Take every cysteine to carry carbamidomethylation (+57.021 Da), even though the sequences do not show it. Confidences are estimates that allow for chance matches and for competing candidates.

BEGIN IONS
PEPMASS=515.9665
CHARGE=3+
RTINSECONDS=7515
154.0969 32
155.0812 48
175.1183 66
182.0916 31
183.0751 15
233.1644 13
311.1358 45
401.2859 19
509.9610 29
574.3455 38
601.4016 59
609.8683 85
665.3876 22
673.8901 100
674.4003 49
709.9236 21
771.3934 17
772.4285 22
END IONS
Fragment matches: 175.1183 (y1+ +R), 401.2859 (y3+ +LL), 601.4016 (y5+ +SL), 574.3455 (y9++), 609.8683 (y10++ +A), 673.8901 (y11++ +Q), 665.3876 (y11-NH3++), 182.0916 (b2-H2O+), 183.0751 (b2-NH3+), 311.1358 (b3-NH3+), 509.9610 (prec-H2O+++)
Putative peptide: QAQAYRQVSLLLR
Posterior probability: 0.99
Monoisotopic mass: 1544.8787 Da
Matched intensity: 72%
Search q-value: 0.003
Observed mass: 1544.878 Da
Order taken from the database: Q1-A2, Y5-V8, S9-L10

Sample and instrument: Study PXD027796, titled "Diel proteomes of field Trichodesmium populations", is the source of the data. Field populations of the nitrogen-fixing cyanobacterium Trichodesmium were sampled over a diel cycle in the subtropical Atlantic to follow day-night oscillations of the proteome. Colonies were collected in biological triplicate at several time points, and the study asks how photosynthesis and nitrogen fixation can occur together during the day. Sample details: organism: Trichodesmium; material: colonies of mixed morphology; setting: open ocean surface, subtropical Atlantic; extract: SDS protein extract, tryptic digest. Cleavage enzyme: trypsin. Measured on Q Exactive HF.